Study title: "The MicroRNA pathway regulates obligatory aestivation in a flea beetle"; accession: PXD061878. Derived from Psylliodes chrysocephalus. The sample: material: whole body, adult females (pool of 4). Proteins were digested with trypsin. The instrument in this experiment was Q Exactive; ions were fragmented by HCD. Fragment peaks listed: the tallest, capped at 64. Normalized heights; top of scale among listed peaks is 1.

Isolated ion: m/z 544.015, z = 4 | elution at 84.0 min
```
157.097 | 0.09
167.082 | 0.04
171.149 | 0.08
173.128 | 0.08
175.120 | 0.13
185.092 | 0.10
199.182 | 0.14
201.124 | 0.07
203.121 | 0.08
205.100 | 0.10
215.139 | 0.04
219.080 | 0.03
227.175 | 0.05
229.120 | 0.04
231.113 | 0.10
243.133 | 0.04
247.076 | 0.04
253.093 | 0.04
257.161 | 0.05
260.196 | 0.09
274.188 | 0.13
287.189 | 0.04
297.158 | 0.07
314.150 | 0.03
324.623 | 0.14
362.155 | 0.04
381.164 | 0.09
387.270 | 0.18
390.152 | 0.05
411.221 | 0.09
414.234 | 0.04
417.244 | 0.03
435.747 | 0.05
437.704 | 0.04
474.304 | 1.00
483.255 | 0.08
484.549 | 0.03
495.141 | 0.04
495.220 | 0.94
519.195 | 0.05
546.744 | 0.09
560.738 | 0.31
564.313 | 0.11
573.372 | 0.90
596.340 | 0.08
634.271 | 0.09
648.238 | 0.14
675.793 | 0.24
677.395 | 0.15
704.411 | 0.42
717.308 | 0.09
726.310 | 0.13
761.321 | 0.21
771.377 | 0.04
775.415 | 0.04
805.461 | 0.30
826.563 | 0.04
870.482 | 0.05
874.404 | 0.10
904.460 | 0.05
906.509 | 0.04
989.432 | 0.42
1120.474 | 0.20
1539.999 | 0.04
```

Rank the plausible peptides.
DHHEELLDMFTTMVSLVR
How sure: 0.99
Other contenders: none

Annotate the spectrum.
- 175.120: y1
- 274.188: y2
- 387.270: y3
- 474.304: y4
- 573.372: y5
- 287.189: y5(2+)
- 704.411: y6
- 805.461: y7
- 906.509: y8
- 253.093: b2
- 390.152: b3
- 519.195: b4
- 648.238: b5
- 324.623: b5(2+)
- 761.321: b6
- 381.164: b6(2+)
- 874.404: b7
- 437.704: b7(2+)
- 989.432: b8
- 495.220: b8(2+)
- 1120.474: b9
- 560.738: b9(2+)
- 634.271: b10(2+)
- 257.161: y2-17
- 675.793: b11-18(2+)
- 726.310: b12-18(2+)
- 362.155: a3
- 173.128: int. SL-28
- 199.182: int. LL-28
- 201.124: int. SL
- 215.139: int. EL-28
- 219.080: int. DM-28
- 227.175: int. LL
- 229.120: int. LD
- 243.133: int. EL
- 247.076: int. DM

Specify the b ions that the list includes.
b2, b3, b4, b5, b6, b7, b8, b9 and b10.

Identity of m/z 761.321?
The m/z 761.321 peak is b6, meaning the first 6 residues (DHHEEL), charge 1+.